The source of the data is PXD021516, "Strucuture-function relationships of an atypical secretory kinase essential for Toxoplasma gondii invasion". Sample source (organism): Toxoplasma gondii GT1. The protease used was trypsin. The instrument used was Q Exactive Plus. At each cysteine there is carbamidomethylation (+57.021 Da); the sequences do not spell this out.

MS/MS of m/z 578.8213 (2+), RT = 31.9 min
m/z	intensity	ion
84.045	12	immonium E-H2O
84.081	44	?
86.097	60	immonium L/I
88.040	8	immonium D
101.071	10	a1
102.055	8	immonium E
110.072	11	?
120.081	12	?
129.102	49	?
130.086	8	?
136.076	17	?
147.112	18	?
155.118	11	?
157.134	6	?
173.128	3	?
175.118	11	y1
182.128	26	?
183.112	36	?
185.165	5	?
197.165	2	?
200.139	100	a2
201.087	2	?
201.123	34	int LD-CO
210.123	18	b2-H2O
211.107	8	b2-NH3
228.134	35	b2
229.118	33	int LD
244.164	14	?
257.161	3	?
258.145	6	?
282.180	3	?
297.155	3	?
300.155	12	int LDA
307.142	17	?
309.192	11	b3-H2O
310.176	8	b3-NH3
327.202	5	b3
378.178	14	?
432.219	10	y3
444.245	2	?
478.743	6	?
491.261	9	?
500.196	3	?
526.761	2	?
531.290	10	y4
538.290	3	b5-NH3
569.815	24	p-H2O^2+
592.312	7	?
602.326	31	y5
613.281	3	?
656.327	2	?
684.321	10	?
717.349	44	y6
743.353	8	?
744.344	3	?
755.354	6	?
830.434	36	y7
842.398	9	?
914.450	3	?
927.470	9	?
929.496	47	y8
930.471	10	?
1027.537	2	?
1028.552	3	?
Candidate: QVVLDAVQER (prob. 0.99)
Formula: C49H85N15O17 | Share of listed intensity explained: 59% | Cleavages seen: 7 of 9 | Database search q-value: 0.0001 | Source protein: Putative GAMM1 protein (TGGT1_315250, S7UMB6) | Species: Toxoplasma gondii | Observed mass: 1155.628 Da | Residues the ladder does not order: Q1-V2, Q8-E9